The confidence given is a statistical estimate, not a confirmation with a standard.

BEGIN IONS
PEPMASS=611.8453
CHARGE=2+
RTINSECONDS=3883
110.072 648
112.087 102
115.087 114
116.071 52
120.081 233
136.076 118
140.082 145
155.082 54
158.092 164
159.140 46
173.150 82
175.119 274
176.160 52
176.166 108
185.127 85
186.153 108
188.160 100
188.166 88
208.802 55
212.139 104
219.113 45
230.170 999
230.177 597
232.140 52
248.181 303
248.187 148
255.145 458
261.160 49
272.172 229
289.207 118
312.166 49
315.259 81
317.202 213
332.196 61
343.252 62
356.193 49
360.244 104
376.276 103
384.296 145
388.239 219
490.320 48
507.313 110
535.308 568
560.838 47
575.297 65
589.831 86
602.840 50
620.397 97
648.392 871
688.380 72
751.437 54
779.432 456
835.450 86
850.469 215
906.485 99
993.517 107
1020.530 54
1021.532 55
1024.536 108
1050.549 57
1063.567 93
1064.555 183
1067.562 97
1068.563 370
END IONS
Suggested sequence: [+229.1629]-SAFLMATPR
Confidence in the match: 99%
Also possible: none found
Modifications: a TMT 6/10/11-plex tag on the N-terminus | Molecular formula: C52[13C]4H92N13[15N]O14S | Theoretical neutral mass: 1221.6743 Da | Intensity explained: 56% | Protein match: 116 kDa U5 small nuclear ribonucleoprotein component (EFTUD2, Q15029) | Location: 818-826 | Neutral mass: 1221.676 Da | Peptide ends: one end was not made by the enzyme | Order not fixed by the main ion series: none
Ions assigned:
immonium R-NH3	112.087
immonium F	120.081
y1-NH3	158.092
y1	175.119
int(AF)	219.113
tag ion	230.170
y2-NH3	255.145
int(FL)	261.160
y2	272.172
a1	289.207
b1	317.202
int(AFL)	332.196
y3-NH3	356.193
a2	360.244
b2	388.239
a3	507.313
b3	535.308
y5	575.297
precursor-H2O²⁺	602.840
a4	620.397
b4	648.392
y6	688.380
a5	751.437
b5	779.432
y7	835.450
b6	850.469
y8	906.485

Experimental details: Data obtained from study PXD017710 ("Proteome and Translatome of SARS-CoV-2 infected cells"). Sample: Homo sapiens. Digestion was done with trypsin. Fragment spectra were generated by HCD and measured on Q Exactive HF.